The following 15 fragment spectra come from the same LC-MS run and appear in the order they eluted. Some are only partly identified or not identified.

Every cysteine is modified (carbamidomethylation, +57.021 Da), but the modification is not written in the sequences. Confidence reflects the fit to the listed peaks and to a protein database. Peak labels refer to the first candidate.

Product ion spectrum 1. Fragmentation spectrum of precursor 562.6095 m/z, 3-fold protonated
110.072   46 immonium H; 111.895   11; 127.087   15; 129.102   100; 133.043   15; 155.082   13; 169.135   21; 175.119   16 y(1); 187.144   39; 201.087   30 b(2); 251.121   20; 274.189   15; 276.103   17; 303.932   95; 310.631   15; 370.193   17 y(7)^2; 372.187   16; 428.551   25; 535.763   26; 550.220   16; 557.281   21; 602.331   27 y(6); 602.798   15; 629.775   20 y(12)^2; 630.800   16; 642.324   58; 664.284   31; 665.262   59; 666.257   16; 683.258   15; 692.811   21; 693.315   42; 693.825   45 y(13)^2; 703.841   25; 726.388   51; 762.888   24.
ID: AEVKEDSTSHGEIAGR (90%)
Monoisotopic mass: 1684.8016 Da
Explained intensity: 19%
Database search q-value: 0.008

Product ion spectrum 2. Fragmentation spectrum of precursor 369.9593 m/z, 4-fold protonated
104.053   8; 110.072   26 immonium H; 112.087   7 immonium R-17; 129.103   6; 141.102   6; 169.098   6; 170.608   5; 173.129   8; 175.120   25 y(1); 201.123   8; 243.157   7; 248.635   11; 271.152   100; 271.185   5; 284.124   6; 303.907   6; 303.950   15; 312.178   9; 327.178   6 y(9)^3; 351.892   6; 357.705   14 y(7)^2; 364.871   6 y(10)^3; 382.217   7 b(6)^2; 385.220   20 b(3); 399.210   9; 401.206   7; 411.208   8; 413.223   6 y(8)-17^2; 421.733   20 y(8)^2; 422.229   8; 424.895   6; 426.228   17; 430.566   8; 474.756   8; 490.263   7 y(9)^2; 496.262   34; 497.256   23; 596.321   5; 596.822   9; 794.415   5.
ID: RLDIHQGTARPGR (90%)
Monoisotopic mass: 1475.8069 Da
Explained intensity: 29%
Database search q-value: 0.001

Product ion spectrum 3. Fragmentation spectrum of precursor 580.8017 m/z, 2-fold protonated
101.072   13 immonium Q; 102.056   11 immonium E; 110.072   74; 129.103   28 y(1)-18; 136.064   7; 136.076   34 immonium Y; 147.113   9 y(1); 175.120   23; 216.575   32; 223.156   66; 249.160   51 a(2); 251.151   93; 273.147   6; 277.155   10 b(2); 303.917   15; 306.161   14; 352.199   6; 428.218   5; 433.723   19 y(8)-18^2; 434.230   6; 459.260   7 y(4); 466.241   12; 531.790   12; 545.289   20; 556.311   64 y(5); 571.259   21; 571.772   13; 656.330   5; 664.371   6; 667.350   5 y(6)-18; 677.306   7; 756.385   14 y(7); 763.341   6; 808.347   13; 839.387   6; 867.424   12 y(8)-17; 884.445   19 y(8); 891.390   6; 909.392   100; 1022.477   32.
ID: YIQAEPPTNK (99%)
Monoisotopic mass: 1159.5873 Da
Explained intensity: 33%
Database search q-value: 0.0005

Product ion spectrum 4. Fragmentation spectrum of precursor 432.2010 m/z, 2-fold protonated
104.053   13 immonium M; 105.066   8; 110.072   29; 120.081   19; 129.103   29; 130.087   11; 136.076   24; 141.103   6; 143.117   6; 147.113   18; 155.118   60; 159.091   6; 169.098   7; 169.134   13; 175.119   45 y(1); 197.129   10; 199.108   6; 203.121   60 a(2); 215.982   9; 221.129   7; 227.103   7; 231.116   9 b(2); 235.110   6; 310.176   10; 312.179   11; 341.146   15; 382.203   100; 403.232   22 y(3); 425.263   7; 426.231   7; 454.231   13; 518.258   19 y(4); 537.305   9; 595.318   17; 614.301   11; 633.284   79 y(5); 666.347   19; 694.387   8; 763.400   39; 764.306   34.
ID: VMDDLDR (99%)
Monoisotopic mass: 862.3855 Da
Explained intensity: 30%
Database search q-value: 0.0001

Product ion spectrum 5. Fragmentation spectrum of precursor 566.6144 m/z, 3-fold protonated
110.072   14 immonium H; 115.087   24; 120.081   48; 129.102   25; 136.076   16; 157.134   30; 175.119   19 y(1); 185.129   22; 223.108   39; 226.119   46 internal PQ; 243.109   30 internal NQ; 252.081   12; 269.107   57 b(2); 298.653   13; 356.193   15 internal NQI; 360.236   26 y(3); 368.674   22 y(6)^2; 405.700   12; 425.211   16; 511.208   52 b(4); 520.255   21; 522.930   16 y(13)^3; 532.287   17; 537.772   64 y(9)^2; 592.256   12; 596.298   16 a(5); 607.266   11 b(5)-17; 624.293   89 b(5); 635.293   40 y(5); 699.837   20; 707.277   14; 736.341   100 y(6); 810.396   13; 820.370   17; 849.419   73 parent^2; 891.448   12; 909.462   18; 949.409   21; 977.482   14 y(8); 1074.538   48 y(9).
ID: MHNQIPQITCDGKR (99%)
Monoisotopic mass: 1696.8137 Da
Explained intensity: 64%
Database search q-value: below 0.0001

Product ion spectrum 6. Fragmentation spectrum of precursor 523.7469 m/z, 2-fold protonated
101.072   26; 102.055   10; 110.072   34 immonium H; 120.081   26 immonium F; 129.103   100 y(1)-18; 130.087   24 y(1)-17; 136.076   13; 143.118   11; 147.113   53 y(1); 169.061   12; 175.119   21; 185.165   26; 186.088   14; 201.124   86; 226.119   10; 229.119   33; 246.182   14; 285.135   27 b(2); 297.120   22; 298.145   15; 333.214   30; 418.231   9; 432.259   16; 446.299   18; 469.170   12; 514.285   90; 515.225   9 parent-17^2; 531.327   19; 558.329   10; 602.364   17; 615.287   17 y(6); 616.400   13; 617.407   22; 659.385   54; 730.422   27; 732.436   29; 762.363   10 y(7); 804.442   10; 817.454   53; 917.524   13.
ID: FHFPGPCGK (90%)
Monoisotopic mass: 1045.4804 Da
Explained intensity: 28%
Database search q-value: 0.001

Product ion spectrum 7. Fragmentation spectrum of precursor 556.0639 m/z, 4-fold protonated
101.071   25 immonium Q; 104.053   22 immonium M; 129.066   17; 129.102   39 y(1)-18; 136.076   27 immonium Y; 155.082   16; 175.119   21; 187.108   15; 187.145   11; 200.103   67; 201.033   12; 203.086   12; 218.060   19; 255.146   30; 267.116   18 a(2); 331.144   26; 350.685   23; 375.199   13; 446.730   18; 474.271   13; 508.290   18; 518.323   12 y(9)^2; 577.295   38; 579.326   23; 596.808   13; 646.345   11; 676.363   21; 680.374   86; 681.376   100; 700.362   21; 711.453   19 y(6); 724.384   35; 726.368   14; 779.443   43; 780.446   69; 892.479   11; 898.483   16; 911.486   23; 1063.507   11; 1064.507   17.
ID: MYQSRPGPVAVPVQPTRPIK (60%)

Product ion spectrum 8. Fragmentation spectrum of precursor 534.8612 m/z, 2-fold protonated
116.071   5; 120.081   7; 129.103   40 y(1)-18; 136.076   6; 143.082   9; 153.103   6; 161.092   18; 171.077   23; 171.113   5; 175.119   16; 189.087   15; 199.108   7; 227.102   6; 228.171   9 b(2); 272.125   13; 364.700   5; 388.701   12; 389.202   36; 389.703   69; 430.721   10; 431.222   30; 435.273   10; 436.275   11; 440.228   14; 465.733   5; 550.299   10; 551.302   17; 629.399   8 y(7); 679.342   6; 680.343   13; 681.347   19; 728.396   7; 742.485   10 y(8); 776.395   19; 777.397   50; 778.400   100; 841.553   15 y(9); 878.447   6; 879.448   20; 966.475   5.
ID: VKVIAGIGLAK (90%)
Monoisotopic mass: 1067.7067 Da
Explained intensity: 12%
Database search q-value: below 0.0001
Probably co-isolated: TSTPEDFIR [z=2] - y(1) 175.119, b(2) 189.087, y(3) 435.273, y(4) 550.299, y(5) 679.342, y(6) 776.395

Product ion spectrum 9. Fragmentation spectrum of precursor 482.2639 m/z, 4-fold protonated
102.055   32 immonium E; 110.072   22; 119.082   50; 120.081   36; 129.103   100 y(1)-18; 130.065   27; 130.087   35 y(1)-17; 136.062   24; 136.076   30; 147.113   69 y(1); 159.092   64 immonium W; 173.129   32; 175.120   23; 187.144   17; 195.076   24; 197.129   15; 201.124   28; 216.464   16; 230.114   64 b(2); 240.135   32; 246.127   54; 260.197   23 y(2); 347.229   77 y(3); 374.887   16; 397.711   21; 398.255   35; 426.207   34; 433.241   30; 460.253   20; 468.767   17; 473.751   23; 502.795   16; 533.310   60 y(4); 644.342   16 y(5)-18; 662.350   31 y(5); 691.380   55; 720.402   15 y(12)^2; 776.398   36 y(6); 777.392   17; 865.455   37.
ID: TQEKPPKELVNEWSLK (99%)
Monoisotopic mass: 1925.0258 Da
Explained intensity: 45%
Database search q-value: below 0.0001

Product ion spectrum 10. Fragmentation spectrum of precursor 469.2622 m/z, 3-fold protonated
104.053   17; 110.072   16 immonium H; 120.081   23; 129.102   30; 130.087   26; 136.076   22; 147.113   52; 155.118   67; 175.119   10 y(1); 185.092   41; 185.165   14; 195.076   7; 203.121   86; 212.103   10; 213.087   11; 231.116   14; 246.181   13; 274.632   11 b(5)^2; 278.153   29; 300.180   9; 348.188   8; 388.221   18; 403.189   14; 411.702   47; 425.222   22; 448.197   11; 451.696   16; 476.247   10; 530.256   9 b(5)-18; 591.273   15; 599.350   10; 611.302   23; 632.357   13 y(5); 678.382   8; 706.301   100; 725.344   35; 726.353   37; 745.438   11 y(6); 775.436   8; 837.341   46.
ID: HTATHLLSWALR (80%); alternatively IVPRFSELTSEK (5%)
The evidence is split between these peptides.

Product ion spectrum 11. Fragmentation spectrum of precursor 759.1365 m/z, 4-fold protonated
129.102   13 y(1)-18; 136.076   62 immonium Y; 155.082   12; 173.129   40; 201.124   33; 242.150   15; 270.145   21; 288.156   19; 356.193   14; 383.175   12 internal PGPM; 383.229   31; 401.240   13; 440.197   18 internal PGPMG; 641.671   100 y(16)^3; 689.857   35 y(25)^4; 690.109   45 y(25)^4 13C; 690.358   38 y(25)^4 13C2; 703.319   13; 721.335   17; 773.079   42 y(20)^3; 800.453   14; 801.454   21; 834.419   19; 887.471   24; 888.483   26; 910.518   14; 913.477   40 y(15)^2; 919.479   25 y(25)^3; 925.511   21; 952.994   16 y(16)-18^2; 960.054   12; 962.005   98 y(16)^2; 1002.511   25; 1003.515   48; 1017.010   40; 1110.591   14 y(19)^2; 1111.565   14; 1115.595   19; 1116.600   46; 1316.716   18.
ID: GGYPGPMGPPSIPPSFRPEDELEHLTKK (60%)

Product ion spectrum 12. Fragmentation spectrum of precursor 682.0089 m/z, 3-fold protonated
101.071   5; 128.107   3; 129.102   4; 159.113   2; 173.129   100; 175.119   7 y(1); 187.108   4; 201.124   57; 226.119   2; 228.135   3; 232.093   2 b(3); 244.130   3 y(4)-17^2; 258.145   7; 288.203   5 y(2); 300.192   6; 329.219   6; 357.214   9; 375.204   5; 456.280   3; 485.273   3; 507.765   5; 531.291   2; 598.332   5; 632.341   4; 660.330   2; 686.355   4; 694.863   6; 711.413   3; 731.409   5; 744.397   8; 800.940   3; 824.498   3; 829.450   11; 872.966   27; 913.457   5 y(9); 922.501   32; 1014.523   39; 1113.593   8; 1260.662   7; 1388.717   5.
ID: SGSLECITALVGSGAHTDLR (60%); alternatively KGGPQAGEMVARESNPM(+15.99)IR (10%)
The evidence is split between these peptides.

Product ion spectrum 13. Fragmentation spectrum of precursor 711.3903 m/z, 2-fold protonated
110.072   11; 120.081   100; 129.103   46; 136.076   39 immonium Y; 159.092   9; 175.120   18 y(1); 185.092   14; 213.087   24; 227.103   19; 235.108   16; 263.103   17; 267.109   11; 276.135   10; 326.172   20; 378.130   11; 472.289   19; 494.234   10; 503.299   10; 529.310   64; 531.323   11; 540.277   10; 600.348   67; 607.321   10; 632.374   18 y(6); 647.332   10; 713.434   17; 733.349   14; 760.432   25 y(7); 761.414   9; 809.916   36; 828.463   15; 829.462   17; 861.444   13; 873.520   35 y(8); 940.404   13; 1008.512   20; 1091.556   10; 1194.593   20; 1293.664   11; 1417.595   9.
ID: YGTNIIQGLSSIR (90%)
Monoisotopic mass: 1420.7674 Da
Explained intensity: 16%
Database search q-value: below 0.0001
Probably co-isolated: EHINLGCDVDFDIAGPSIR [z=3] - b(2) 267.109, y(4) 472.289, b(4) 494.234, y(5) 529.310, y(6) 600.348, b(5) 607.321, y(7) 713.434, y(8) 828.463

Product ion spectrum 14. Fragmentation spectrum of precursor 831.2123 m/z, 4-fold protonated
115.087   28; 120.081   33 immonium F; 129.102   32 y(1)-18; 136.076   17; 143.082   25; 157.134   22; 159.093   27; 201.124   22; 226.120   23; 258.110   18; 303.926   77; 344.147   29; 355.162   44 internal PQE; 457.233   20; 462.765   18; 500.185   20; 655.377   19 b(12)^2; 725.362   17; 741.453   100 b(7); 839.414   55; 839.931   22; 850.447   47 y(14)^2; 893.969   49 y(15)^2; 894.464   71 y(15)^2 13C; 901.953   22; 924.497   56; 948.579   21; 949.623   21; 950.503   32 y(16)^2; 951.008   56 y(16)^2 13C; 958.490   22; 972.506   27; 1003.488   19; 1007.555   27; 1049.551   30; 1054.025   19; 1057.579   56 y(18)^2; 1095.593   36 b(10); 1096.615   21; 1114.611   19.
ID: KGELSIIPQEITLLSPCLHMLPHLHFGLK (90%)
Monoisotopic mass: 3320.8141 Da
Explained intensity: 43%
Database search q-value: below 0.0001

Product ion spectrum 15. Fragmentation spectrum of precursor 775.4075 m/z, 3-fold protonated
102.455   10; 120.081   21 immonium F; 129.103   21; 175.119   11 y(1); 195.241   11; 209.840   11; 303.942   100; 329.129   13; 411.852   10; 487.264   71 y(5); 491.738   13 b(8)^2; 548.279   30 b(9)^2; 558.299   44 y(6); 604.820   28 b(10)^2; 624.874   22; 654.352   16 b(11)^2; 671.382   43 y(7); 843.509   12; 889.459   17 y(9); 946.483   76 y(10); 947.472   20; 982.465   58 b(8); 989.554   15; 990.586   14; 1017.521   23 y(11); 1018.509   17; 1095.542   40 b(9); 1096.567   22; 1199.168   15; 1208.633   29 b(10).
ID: RYADTLFDILVAGSMLAPGGTR (90%)
Monoisotopic mass: 2323.1995 Da
Explained intensity: 63%
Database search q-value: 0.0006

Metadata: Species sampled: Mus musculus. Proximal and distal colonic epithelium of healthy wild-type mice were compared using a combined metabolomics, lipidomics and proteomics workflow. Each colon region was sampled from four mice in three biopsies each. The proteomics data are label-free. The sample: genotype: wild type; health: healthy. Digestion of the proteins employed trypsin. The peptide ions were fragmented by HCD; the mass spectrometer was Q Exactive HF-X.